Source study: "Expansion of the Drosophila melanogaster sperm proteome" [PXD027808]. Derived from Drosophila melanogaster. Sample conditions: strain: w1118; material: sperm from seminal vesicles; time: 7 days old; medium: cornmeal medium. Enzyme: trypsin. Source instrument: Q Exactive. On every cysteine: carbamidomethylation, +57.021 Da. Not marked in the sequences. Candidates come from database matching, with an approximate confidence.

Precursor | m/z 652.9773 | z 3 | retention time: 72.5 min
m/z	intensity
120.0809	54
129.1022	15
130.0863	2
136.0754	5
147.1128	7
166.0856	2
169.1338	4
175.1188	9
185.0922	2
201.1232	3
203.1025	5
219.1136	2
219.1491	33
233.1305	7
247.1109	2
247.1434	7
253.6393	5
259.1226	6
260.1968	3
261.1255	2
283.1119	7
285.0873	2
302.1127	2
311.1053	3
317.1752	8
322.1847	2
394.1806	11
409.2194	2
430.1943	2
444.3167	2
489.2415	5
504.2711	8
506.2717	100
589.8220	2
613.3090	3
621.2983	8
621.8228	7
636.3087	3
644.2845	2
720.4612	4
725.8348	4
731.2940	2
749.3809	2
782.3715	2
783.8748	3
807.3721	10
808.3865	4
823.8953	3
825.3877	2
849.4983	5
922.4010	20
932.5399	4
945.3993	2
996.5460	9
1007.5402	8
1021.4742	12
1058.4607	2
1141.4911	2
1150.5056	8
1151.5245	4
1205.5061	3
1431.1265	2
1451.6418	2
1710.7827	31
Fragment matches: 120.0809 = F immonium | 175.1188 = y1 | 185.0922 = int PS | 219.1136 = int VM(+15.99)-CO | 219.1491 = a2 | 233.1305 = int M(+15.99)L-CO | 247.1109 = int VM(+15.99) | 247.1434 = b2 | 253.6393 = y4^2 | 261.1255 = int M(+15.99)L | 302.1127 = int DW | 322.1847 = y2 | 394.1806 = b3 | 409.2194 = y3 | 430.1943 = int GDKE | 489.2415 = y4-NH3 | 506.2717 = y4 | 621.2983 = y5 | 725.8348 = y12^2 | 782.3715 = y13^2 | 807.3721 = y6 | 922.4010 = y7 | 1021.4742 = y8 | 1150.5056 = y9 | 1451.6418 = b12 | 1710.7827 = y14
Leading candidate: FVM(+15.99)LGDKEVDWDPSFR
P(correct): 0.99
Modifications: oxidation on M3 | Chemical formula: C89H129N21O27S | Calculated mass: 1955.9087 Da | Backbone bonds with an ion: 12 of 15 | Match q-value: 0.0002